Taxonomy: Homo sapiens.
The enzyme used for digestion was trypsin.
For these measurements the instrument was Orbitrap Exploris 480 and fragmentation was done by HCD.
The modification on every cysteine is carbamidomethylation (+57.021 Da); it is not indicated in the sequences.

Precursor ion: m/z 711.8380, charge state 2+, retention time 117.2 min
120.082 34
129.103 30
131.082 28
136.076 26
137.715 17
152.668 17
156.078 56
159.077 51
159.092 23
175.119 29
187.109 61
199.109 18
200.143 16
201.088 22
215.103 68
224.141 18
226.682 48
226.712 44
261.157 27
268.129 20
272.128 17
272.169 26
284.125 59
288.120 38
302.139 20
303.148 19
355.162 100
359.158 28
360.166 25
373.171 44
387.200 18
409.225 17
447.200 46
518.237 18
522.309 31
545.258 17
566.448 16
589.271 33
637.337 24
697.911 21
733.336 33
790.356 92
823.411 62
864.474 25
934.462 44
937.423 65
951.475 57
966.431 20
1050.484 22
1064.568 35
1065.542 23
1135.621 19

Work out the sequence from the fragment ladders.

Precursor m/z 711.8380, charge 2+, neutral mass 1421.661 Da.

y ladder (C-terminus first), start = water + proton (19.018):
y1 156.078: +137.060 = H
y2 303.148: +147.070 = F
y3 360.166: +57.018 = G
y4 447.200: +87.034 = S
y5 518.237: +71.037 = A
y6 589.271: +71.034 = A
y8 733.336: +144.065 = possibly G + S (order not shown)
y9 790.356: +57.020 = G
y10 937.423: +147.067 = F
From the final y ion to the whole peptide (MH+): 485.25 = an unassigned stretch

b ions: N-terminus first, starting mass one proton (1.007):
b2 215.103: +214.096 = possibly D + V (order not shown)
b3 302.139: +87.036 = S
b4 373.171: +71.032 = A

The complement of y 937.423 lies 113.08 from b 373.171: L/I

Combined: [214.096 Da]SALFG[144.065 Da]AASGFH. These steps give only the mass of each gap. Each L may be isoleucine.

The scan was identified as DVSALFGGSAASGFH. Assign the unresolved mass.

214.096: DV, 214.095 by calculation
144.065: GS, 144.053 by calculation
Peptide mass: 1421.658 Da (calculated).

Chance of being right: 0.99
Labelled peaks: 120.082 (immonium F) | 131.082 (SA-CO internal) | 156.078 (y_1) | 159.077 (SA internal) | 187.109 (a_2) | 215.103 (b_2) | 284.125 (b_3-H2O) | 302.139 (b_3) | 303.148 (y_2) | 355.162 (b_4-H2O) | 360.166 (y_3) | 373.171 (b_4) | 447.200 (y_4) | 518.237 (y_5) | 589.271 (y_6) | 733.336 (y_8) | 790.356 (y_9) | 937.423 (y_10) | 1050.484 (y_11)